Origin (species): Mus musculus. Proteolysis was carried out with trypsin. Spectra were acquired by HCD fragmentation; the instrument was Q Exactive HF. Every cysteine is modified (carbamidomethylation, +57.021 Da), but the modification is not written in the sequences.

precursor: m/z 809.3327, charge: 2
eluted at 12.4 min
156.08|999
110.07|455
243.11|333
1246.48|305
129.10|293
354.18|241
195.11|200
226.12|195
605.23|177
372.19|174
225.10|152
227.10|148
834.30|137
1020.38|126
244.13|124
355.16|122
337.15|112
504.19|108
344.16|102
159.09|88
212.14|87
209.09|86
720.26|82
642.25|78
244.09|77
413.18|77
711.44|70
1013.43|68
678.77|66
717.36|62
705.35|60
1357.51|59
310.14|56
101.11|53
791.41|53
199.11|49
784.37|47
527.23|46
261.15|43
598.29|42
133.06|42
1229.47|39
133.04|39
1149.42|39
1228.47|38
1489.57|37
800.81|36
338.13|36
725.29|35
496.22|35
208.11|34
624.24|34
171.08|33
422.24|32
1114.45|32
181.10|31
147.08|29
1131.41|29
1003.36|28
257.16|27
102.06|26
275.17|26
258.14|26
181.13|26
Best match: KDQPEWNDTCTSH
Estimated confidence: very high
Not ruled out: nothing close
Modifications: only the fixed ones | Formula: C66H96N20O26S | Monoisotopic mass: 1616.6525 Da | Error: -1.0 ppm | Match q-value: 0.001 | From protein: NACHT, LRR and PYD domains-containing protein 3 (Nlrp3, Q8R4B8) | Location: 87-99 | Precursor neutral mass: 1616.651 Da | Peptide ends: one end was not made by the enzyme | Order taken from the database: none
Fragment assignments:
156.08|999 y1
110.07|455 H immonium
243.11|333 y2
1246.48|305 y10
129.10|293 none
354.18|241 b3-H2O
195.11|200 none
226.12|195 b2-H2O
605.23|177 y5
372.19|174 b3
225.10|152 y2-H2O
227.10|148 b2-NH3
834.30|137 y7
1020.38|126 y8
244.13|124 b2
355.16|122 b3-NH3
337.15|112 none
504.19|108 y4
344.16|102 y3
159.09|88 W immonium
212.14|87 none
209.09|86 none
720.26|82 y6
642.25|78 int(PEWND)
244.09|77 int(DQ)
413.18|77 int(PEW)
711.44|70 none
1013.43|68 b8
678.77|66 y11-H2O^2
717.36|62 none
705.35|60 none
1357.51|59 y11-NH3
310.14|56 none
101.11|53 a1
791.41|53 none
199.11|49 none
784.37|47 none
527.23|46 int(PEWN)
261.15|43 none
598.29|42 b5
133.06|42 none
1229.47|39 y10-H2O isotope
133.04|39 C(cam) immonium
1149.42|39 y9
1228.47|38 y10-H2O
1489.57|37 y12
800.81|36 p-NH3^2
338.13|36 none
725.29|35 none
496.22|35 none
208.11|34 none
624.24|34 none
171.08|33 none
422.24|32 none
1114.45|32 none
181.10|31 none
147.08|29 none
1131.41|29 y9-H2O
1003.36|28 y8-NH3
257.16|27 none
102.06|26 E immonium
275.17|26 none
258.14|26 none
181.13|26 none